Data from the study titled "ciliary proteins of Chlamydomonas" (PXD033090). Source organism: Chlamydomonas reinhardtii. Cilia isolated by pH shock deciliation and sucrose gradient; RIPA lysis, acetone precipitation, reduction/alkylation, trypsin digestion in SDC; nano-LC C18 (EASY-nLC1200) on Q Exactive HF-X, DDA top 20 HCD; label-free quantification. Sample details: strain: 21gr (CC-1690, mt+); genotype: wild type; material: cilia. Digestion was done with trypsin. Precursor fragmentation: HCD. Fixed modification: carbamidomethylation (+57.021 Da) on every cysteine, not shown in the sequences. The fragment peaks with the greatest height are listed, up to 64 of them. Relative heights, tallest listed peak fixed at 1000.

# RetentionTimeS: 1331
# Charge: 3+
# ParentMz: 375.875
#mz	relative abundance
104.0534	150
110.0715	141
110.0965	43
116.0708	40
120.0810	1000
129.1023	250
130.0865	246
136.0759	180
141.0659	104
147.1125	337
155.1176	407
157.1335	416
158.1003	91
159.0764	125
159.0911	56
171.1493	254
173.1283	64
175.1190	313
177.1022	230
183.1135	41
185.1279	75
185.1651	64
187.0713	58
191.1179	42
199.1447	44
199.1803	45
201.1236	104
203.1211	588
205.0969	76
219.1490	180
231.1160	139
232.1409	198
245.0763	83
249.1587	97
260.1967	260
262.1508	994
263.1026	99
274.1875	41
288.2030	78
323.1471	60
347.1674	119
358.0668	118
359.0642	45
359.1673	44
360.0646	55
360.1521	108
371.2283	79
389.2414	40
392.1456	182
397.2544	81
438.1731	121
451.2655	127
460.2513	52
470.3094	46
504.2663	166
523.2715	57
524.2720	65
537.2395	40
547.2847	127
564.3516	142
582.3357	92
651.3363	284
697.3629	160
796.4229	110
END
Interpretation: VMVVDGQHIK, near certain, 99%
Theoretical neutral mass: 1124.6012 Da | Cleavages seen: 7 of 9 | Protein match: MIR domain-containing protein (CHLRE_16g665450v5, A0A2K3CTW4) | Location: 1559-1568 | Protein's organism: Chlamydomonas reinhardtii | Order taken from the database: V1-M2, G6-Q7
Labelled peaks: 104.0534 [Imm-M], 110.0715 [Imm-H], 129.1023 [y1-H2O], 130.0865 [y1-NH3], 147.1125 [y1], 203.1211 [a2], 231.1160 [b2], 260.1967 [y2], 323.1471 [internal GQH], 397.2544 [y3], 438.1731 [internal DGQH], 582.3357 [y5], 697.3629 [y6], 796.4229 [y7]